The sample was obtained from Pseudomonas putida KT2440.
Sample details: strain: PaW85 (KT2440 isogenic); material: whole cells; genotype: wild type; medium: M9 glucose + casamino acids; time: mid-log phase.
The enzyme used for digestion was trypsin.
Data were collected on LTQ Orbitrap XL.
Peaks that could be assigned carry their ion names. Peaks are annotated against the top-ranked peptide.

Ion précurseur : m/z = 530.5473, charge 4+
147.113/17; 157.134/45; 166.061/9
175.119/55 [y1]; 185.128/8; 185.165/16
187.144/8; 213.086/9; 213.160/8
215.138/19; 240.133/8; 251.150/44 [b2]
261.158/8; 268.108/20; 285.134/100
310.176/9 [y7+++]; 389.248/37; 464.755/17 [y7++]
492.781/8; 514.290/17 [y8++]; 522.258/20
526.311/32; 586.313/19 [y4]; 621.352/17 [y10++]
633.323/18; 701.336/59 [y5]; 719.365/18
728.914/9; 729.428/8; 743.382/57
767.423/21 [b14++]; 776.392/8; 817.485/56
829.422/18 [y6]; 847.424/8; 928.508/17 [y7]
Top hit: LHGKDLDVTLVVKDWQPR (prob. 0.45) / LHGKDIDVTLVVKDWQPR (prob. 0.45)